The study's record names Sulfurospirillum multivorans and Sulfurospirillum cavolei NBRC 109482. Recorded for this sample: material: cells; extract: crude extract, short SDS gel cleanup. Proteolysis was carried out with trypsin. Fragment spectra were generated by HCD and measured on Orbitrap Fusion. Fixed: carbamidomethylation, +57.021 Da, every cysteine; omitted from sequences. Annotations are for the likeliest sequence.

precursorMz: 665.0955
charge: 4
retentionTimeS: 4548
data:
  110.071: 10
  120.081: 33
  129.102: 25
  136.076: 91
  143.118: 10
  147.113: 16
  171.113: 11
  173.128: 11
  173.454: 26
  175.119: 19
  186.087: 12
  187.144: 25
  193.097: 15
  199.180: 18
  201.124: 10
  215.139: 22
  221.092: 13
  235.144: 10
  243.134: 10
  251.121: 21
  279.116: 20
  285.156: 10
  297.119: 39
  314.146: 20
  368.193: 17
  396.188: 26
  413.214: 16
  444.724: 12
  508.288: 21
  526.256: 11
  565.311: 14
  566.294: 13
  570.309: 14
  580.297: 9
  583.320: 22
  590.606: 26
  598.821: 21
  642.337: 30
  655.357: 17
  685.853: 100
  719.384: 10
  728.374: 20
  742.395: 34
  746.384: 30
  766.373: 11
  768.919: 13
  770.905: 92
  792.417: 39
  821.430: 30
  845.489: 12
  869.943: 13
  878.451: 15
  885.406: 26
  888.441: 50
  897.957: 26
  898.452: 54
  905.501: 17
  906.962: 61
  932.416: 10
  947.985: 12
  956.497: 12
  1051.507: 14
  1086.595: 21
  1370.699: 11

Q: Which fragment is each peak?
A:
ion	m/z
y1	175.12
y4	508.29
y5	655.36
y6	792.42
y7	905.50
y9²⁺	570.31
y10²⁺	598.82
y11²⁺	642.34
y12	1370.70
y12²⁺	685.85
y13²⁺	742.40
y14²⁺	770.91
y15²⁺	821.43
y16²⁺	878.45
y17²⁺	906.96
y18²⁺	956.50
b2	186.09
b3	314.15
b4	413.21
b6	583.32
b7	746.38
y16-NH3²⁺	869.94
y17-H2O²⁺	897.96
y17-NH3²⁺	898.45
y18-NH3²⁺	947.99
b3-NH3	297.12
b4-NH3	396.19
b6-H2O	565.31
b6-NH3	566.29
b7-H2O	728.37
internal IG-CO	143.12
internal IG	171.11
internal LS-CO	173.13
internal GY-CO	193.10
internal LS	201.12
internal GY	221.09
internal GQV	285.16
imm H	110.07
imm F	120.08
imm Y	136.08

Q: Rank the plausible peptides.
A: QGQVIGYVGNTGLSSGPHLHFGLYR [secure, 99%]

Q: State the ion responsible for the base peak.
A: The peak at m/z 685.853 belongs to y12²⁺, i.e. the last 12 residues (SSGPHLHFGLYR), charge 2+.

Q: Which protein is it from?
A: Endopeptidase (CFH80_05625, A0A2D3WDE4, Sulfurospirillum cavolei), residues 304 to 328 (shared; other genes: 1).

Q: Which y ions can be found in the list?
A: y1, y4, y5, y6, y7, y9, y10, y11, y12, y13, y14, y15, y16, y17 and y18.

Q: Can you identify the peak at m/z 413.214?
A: Assignment for m/z 413.214: b4, i.e. the first 4 residues (QGQV), charge 1+.